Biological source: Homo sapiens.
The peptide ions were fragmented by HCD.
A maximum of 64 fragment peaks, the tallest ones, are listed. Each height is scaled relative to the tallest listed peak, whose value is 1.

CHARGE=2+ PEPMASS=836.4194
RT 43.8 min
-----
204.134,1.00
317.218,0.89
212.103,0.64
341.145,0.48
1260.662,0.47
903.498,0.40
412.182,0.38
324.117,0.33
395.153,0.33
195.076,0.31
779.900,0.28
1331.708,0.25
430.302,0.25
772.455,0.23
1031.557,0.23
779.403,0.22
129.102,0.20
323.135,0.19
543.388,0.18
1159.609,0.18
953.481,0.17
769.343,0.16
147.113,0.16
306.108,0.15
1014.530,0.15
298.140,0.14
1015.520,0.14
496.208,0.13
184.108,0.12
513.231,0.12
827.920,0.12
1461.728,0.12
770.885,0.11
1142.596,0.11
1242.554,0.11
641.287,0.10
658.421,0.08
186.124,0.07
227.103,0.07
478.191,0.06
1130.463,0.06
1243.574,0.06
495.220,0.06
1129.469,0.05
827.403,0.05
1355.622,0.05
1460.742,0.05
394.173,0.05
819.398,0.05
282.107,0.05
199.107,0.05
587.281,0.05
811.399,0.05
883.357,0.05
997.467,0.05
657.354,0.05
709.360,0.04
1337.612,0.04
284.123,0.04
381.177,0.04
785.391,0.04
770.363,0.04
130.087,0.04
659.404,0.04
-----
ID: NPEATQQMNDLIIGK
Confidence: near certain
Alternatives: none
Modifications: none
Theoretical neutral mass: 1670.8298 Da
Share of listed intensity explained: 89%
Taxon: Homo sapiens
Observed mass: 1670.824 Da
Fragment annotation:
- y1-H2O, 129.10
- y1-NH3, 130.09
- y1, 147.11
- a2, 184.11
- y2-H2O, 186.12
- b2-NH3, 195.08
- PE-CO internal, 199.11
- y2, 204.13
- b2, 212.10
- PE internal, 227.10
- PEA internal, 298.14
- y3, 317.22
- b3-H2O, 323.14
- b3-NH3, 324.12
- b3, 341.15
- b4-H2O, 394.17
- b4-NH3, 395.15
- b4, 412.18
- y4, 430.30
- b5-H2O, 495.22
- b5-NH3, 496.21
- b5, 513.23
- y5, 543.39
- b6, 641.29
- y12-H2O²⁺, 657.35
- y6, 658.42
- b7, 769.34
- y14-NH3²⁺, 770.89
- y7, 772.46
- y14²⁺, 779.40
- y14²⁺ iso1, 779.90
- prec-NH3²⁺, 827.92
- b8-NH3, 883.36
- y8, 903.50
- y9-NH3, 1014.53
- y9, 1031.56
- b10, 1129.47
- b10 iso1, 1130.46
- y10-NH3, 1142.60
- y10, 1159.61
- b11, 1242.55
- y11, 1260.66
- y12, 1331.71
- b12-H2O, 1337.61
- b12, 1355.62
- y13, 1460.74